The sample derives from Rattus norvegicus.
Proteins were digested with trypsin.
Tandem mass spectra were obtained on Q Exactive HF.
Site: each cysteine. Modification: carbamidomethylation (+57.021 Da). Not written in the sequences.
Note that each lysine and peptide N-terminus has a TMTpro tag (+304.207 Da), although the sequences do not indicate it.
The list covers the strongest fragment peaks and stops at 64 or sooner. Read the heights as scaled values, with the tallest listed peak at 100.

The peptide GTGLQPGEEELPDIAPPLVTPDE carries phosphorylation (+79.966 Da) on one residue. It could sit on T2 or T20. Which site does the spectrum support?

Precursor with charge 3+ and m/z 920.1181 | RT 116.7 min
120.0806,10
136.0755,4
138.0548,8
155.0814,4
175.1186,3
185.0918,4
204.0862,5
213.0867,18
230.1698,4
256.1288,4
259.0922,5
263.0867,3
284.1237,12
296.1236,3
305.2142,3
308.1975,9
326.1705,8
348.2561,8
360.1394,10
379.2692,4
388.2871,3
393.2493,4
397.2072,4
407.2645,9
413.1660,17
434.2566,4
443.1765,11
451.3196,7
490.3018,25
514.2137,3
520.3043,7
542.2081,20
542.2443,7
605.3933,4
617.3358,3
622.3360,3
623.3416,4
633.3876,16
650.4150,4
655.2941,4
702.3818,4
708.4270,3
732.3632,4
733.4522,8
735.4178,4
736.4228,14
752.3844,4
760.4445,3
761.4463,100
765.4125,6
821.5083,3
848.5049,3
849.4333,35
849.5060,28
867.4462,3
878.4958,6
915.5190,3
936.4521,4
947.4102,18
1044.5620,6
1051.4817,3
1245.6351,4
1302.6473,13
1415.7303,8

Agreement with b4 at 633.3876, b5 at 761.4463 and y8 at 947.4102 is found for T20 but not for T2. Site: T20. Peptide: GTGLQPGEEELPDIAPPLVT(ph)PDE.

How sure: almost certain, 99%
Labelled peaks: 155.0814 -> internal-PG, 185.0918 -> internal-PD-CO, 213.0867 -> internal-PD, 259.0922 -> internal-EE, 263.0867 -> y2, 284.1237 -> internal-PGE, 305.2142 -> cleaved tag, 308.1975 -> internal-PPL, 326.1705 -> internal-LPD, 360.1394 -> y3, 397.2072 -> internal-PDIA, 407.2645 -> internal-PPLV, 413.1660 -> internal-PGEE, 443.1765 -> y4-H3PO4, 520.3043 -> b3, 542.2081 -> internal-PGEEE, 542.2443 -> y5-H3PO4, 605.3933 -> a4, 633.3876 -> b4, 655.2941 -> internal-PGEEEL, 733.4522 -> a5, 752.3844 -> y7-H3PO4, 761.4463 -> b5, 849.4333 -> y8-H3PO4, 915.5190 -> b7, 947.4102 -> y8, 1044.5620 -> b8, 1245.6351 -> y12-H3PO4, 1302.6473 -> b10, 1415.7303 -> b11